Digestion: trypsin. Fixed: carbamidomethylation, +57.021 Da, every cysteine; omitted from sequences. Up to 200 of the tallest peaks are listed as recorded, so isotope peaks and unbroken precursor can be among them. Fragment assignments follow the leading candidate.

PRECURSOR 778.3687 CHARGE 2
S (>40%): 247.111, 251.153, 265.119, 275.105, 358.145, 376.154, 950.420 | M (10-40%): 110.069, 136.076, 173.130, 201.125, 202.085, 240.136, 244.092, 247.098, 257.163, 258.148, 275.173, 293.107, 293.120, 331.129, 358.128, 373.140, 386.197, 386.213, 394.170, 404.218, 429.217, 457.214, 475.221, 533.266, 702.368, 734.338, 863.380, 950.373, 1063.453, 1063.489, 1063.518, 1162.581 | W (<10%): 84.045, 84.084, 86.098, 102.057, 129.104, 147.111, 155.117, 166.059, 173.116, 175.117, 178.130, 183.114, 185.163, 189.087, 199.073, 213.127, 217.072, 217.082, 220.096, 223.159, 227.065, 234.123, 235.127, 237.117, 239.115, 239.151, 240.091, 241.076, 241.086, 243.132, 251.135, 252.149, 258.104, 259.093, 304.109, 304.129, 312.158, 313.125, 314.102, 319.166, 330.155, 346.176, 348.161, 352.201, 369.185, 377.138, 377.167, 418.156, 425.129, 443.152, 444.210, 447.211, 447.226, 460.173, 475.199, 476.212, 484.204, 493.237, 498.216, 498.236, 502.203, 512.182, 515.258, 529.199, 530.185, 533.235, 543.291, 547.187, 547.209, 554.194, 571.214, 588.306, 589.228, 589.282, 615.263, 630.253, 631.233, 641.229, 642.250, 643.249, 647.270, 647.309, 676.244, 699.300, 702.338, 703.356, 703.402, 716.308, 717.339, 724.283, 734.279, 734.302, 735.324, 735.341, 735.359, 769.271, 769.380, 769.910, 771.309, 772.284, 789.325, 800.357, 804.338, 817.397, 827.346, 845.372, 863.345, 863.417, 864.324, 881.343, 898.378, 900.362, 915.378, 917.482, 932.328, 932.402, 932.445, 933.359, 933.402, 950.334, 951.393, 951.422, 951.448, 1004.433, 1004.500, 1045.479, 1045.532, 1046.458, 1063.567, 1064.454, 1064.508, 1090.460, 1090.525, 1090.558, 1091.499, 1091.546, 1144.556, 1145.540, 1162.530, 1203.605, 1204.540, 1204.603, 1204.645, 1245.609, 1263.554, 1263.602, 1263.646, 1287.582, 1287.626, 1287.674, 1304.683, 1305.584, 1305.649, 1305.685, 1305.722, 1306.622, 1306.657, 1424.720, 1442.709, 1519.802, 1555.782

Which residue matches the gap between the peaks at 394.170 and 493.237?
Subtraction gives 99.067, which matches the residue mass of valine (V) (99.068).

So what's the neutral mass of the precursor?
Take the m/z, subtract 1.00728, multiply what remains by 2, and you get 1554.723 Da.

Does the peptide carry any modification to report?
No modifications to list.

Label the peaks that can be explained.
E-H2O immonium at 84.045, K-NH3 immonium at 84.084, L/I immonium at 86.098, a1 at 102.057, y1-H2O at 129.104, Y immonium at 136.076, y1 at 147.111, internal TV-CO at 173.130, internal TV-H2O at 183.114, internal SE-CO at 189.087, internal SE-H2O at 199.073, internal TV at 201.125, internal SN at 202.085, internal SE at 217.082, internal EE-H2O at 241.086, internal NE at 244.092, y2-H2O at 257.163, y2-NH3 at 258.148, internal EE at 259.093, a2 at 265.119, b2-H2O at 275.105, y2 at 275.173, b2 at 293.120, internal ESN at 331.129, internal NEE at 373.140, b3-H2O at 376.154, y3-H2O at 386.197, b3 at 394.170, y3 at 404.218, internal SESN at 418.156, internal ESNE at 460.173, b4-H2O at 475.221, b4 at 493.237, y4-H2O at 515.258, y4 at 533.266, b5-H2O at 588.306, y5 at 647.309, y6-H2O at 716.308, y6-NH3 at 717.339, y6 at 734.338, y6 13C at 735.341, prec-H2O++ at 769.380, y7-H2O at 845.372, y7 at 863.380, y8-H2O at 932.402, y8-NH3 at 933.359, y8-H2O 13C at 933.402, y8 at 950.420, y8 13C at 951.422, y9-H2O at 1045.479, y9-NH3 at 1046.458, y9 at 1063.489, y10-H2O at 1144.556, y10-NH3 at 1145.540, y10 at 1162.581, y11-H2O at 1245.609, b11-H2O at 1263.554, y11 at 1263.602

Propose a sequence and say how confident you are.
1. EYTVLSESNEEQK: almost certain